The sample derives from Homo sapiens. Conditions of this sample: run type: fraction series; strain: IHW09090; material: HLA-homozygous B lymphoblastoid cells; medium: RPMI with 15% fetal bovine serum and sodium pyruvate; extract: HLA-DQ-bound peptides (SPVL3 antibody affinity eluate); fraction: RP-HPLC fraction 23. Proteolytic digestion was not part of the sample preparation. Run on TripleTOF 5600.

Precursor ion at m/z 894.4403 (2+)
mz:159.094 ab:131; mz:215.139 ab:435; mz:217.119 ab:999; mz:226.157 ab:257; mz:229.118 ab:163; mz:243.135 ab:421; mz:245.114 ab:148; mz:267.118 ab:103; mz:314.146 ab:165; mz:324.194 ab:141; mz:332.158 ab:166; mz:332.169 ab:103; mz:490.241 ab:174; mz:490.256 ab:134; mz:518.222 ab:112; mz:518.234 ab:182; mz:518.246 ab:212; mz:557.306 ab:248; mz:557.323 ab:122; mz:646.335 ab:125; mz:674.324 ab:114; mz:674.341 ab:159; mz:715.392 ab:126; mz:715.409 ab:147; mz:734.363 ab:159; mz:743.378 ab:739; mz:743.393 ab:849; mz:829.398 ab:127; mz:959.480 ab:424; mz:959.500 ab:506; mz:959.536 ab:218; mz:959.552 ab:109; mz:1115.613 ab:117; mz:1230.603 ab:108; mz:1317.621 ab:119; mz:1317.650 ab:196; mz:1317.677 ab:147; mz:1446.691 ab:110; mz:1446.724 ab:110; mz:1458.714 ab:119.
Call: ELVESDGVPKPSFWPT
Probability correct: 0.90
Modified residues: none; Error: -6.6 ppm; Explained intensity: 45%; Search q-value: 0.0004; Protein match: Interleukin-21 receptor (IL21R, Q9HBE5); Position in protein: 339-354; Residues the ladder does not order: E1-L2, S5-V8, P9-W14, P15-T16
Explained peaks: 217.119 y2+, 743.393 int PKPSFW, 959.500 y8+, 215.139 a2+, 243.135 b2+, 557.306 int PKPSF, 1317.650 y12+, 324.194 b3-H2O+, 159.094 imm. W, 829.398 b8+, 1446.691 y13+